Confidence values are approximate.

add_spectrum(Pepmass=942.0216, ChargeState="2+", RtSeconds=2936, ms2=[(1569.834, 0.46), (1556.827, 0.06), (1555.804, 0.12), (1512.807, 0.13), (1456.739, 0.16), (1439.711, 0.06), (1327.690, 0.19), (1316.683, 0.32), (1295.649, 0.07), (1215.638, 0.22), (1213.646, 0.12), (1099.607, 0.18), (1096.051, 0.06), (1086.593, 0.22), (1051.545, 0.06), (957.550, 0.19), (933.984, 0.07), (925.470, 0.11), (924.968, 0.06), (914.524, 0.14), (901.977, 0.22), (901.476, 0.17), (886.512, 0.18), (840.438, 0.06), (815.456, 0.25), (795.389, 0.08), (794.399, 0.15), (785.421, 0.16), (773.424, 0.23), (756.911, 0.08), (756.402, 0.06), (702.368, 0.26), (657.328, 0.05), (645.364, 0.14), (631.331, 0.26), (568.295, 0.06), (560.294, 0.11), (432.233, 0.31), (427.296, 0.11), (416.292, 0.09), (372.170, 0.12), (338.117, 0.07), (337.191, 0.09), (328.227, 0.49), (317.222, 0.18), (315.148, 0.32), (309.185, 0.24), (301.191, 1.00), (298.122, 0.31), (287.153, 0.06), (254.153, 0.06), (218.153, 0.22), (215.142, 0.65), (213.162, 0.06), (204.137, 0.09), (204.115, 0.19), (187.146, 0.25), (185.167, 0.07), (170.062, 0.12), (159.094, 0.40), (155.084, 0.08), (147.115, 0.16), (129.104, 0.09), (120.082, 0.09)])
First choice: TLIVENNGQVLAAQMPGK
Match probability: 99%
Molecular formula: C81H139N23O26S | Calculated mass: 1881.9982 Da | Precursor error: +16.1 ppm | Intensity explained: 46% | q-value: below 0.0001 | Measured neutral mass: 1882.029 Da
Peak identities: y1 = 147.12 | y2 = 204.14 | y3 = 301.19 | y4 = 432.23 | y5 = 560.29 | y6 = 631.33 | y7 = 702.37 | y8 = 815.46 | y9 = 914.52 | y11 = 1099.61 | y12 = 1213.65 | y13 = 1327.69 | y14 = 1456.74 | y15 = 1555.80 | b2 = 215.14 | b3 = 328.23 | b4 = 427.30 | y1-H2O = 129.10 | y14-NH3 = 1439.71 | b10-NH3 = 1051.55 | a2 = 187.15 | internal PG = 155.08 | internal IV-CO = 185.17 | internal IV = 213.16

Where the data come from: Digested with trypsin. The peptide ions were fragmented by HCD; the mass spectrometer was Q Exactive HF-X.